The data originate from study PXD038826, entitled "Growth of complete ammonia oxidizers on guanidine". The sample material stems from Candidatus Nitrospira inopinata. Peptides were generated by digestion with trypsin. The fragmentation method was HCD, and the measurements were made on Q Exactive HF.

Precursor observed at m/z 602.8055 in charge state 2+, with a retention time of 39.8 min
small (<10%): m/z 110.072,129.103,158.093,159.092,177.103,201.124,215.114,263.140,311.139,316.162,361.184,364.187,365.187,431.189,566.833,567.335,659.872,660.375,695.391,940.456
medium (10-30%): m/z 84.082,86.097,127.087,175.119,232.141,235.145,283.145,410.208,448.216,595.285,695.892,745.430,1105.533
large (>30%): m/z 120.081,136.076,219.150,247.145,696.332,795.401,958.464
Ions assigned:
175.119,y1+ +R
232.141,y2+ +G
361.184,y3+ +E
448.216,y4+ +S
595.285,y5+ +F
696.332,y6+ +T
795.401,y7+ +V
958.464,y8+ +Y
1105.533,y9+ +F
247.145,b2+ +VF
410.208,b3+ +Y
158.093,y1-NH3+
215.114,y2-NH3+
431.189,y4-NH3+
940.456,y8-H2O+
219.150,a2+
201.124,int(VT)
235.145,int(YV-CO)
263.140,int(YV)
283.145,int(FY-CO)
311.139,int(FY)
364.187,int(YVT)
120.081,F immonium
136.076,Y immonium
Interpretation: VFYVTFSEGR
ID confidence: 0.99
Modifications: none
Formula: C57H81N13O16
Monoisotopic mass: 1203.5924 Da
Share of listed intensity explained: 84%
Backbone bonds with an ion: 9 of 9
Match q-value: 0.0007
Species: Candidatus Nitrospira
Measured neutral mass: 1203.596 Da
Order taken from the database: none